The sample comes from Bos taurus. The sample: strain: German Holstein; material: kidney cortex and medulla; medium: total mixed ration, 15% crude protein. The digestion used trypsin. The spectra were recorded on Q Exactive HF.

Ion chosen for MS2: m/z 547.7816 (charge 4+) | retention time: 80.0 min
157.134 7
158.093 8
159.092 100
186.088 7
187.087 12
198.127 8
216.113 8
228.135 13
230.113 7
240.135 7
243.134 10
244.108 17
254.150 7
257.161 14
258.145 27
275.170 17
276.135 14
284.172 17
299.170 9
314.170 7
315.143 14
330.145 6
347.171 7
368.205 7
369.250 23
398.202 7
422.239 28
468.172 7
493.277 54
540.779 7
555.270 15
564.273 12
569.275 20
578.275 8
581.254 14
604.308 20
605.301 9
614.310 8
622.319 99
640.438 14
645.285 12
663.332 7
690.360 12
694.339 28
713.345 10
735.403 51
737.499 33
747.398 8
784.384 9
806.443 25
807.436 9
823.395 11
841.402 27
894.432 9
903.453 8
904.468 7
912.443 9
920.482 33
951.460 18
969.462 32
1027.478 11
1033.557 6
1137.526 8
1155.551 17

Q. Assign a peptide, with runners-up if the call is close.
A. GATDDKGPVAGWINALEAFQK, probability 99%

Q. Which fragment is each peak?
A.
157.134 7 none
158.093 8 internal NA-CO
159.092 100 immonium W
186.088 7 internal NA
187.087 12 none
198.127 8 none
216.113 8 internal GW-CO
228.135 13 internal IN
230.113 7 b3
240.135 7 none
243.134 10 internal LE
244.108 17 internal GW
254.150 7 internal GPV
257.161 14 y2-H2O
258.145 27 y2-NH3
275.170 17 y2
276.135 14 internal FQ
284.172 17 none
299.170 9 internal INA
314.170 7 internal ALE
315.143 14 internal AGW
330.145 6 none
347.171 7 internal AFQ
368.205 7 y6++
369.250 23 none
398.202 7 internal DKGP
422.239 28 y3
468.172 7 none
493.277 54 y4
540.779 7 none
555.270 15 none
564.273 12 none
569.275 20 b12-H2O++
578.275 8 b12++
581.254 14 none
604.308 20 y5-H2O
605.301 9 none
614.310 8 none
622.319 99 y5
640.438 14 none
645.285 12 b7
663.332 7 none
690.360 12 none
694.339 28 none
713.345 10 none
735.403 51 y6
737.499 33 none
747.398 8 none
784.384 9 none
806.443 25 y7
807.436 9 none
823.395 11 b9-H2O
841.402 27 b9
894.432 9 b10-H2O
903.453 8 y8-NH3
904.468 7 none
912.443 9 b10
920.482 33 y8
951.460 18 b11-H2O
969.462 32 b11
1027.478 11 none
1033.557 6 y9
1137.526 8 b12-H2O
1155.551 17 b12

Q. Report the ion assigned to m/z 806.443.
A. At m/z 806.443 the ion is y7, which denotes the last 7 residues (ALEAFQK), charge 1+.